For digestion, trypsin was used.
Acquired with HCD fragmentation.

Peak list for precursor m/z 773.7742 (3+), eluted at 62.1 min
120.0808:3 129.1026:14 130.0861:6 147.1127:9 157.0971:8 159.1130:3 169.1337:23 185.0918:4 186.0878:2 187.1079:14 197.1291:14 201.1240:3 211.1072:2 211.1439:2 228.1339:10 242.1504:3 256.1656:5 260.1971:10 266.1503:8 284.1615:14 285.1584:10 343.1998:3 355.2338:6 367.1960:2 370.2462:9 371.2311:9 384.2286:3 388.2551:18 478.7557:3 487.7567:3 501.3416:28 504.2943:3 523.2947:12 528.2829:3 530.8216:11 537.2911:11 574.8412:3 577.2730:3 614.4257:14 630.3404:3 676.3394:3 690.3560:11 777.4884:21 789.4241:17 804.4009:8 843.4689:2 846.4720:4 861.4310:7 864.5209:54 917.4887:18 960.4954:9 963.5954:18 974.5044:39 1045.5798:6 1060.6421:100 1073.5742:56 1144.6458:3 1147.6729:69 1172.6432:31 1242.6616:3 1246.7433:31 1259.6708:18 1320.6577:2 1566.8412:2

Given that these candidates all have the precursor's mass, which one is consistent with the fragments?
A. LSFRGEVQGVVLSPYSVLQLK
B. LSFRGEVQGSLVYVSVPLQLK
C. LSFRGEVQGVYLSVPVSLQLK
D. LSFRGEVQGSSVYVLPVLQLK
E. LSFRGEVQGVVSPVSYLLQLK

Answer: E
Matched b and y ions stand at 16 for A, 11 for B, 14 for C, 11 for D and 24 for E.

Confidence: secure, 99%
Ion assignments: 120.0808 [immonium F], 129.1026 [y1-H2O], 130.0861 [y1-NH3], 147.1127 [y1], 157.0971 [int(GV)], 159.1130 [int(VS-CO)], 169.1337 [int(PV-CO)], 185.0918 [int(SP)], 186.0878 [int(QG)], 187.1079 [int(VS)], 197.1291 [int(PV)], 201.1240 [b2], 228.1339 [int(VQ)], 242.1504 [int(LQ)], 256.1656 [int(GVV)], 260.1971 [y2], 266.1503 [int(VSP-H2O)], 284.1615 [int(VSP)], 285.1584 [int(VQG)], 343.1998 [int(GVVS)], 355.2338 [int(LLQ)], 370.2462 [y3-H2O], 371.2311 [y3-NH3], 388.2551 [y3], 478.7557 [b9-H2O^2], 487.7567 [b9^2], 501.3416 [y4], 504.2943 [b4], 528.2829 [b10-H2O^2], 530.8216 [y9^2], 537.2911 [b10^2], 614.4257 [y5], 630.3404 [b12^2], 690.3560 [b6], 777.4884 [y6], 789.4241 [b7], 864.5209 [y7], 917.4887 [b8], 963.5954 [y8], 974.5044 [b9], 1045.5798 [a10], 1060.6421 [y9], 1073.5742 [b10], 1144.6458 [a11], 1147.6729 [y10], 1172.6432 [b11], 1242.6616 [b12-NH3], 1246.7433 [y11], 1259.6708 [b12]